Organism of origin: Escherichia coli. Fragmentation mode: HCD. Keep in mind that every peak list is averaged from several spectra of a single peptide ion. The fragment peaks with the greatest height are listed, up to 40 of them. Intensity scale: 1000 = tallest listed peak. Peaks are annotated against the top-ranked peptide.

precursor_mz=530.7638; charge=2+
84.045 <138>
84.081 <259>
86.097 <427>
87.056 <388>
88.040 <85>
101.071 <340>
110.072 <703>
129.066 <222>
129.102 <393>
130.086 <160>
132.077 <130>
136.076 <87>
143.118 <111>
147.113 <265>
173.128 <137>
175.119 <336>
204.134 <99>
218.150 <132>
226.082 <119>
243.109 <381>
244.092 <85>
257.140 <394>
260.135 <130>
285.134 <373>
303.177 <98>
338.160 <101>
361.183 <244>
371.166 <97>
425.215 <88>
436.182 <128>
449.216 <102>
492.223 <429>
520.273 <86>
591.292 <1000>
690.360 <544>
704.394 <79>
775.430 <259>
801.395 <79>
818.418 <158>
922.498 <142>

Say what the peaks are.
m/z 175.12: y(1)
m/z 361.18: y(3)
m/z 492.22: y(4)
m/z 591.29: y(5)
m/z 690.36: y(6)
m/z 818.42: y(7)
m/z 129.07: b(2)
m/z 243.11: b(3)
m/z 371.17: b(4)
m/z 801.40: y(7)-NH3
m/z 226.08: b(3)-NH3
m/z 101.07: a(2)
m/z 84.05: E-H2O immonium
m/z 87.06: N immonium

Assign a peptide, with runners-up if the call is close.
GANQVVMGER
Assignment confidence: 99%

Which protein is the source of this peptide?
Putative cation/proton antiporter YbaL (ybaL, P39830), residues 528 to 537.

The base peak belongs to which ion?
m/z 591.292 corresponds to y(5), i.e. the last 5 residues (VMGER), charge 1+.

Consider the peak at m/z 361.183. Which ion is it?
What appears at m/z 361.183 is y(3), namely the last 3 residues (GER), charge 1+.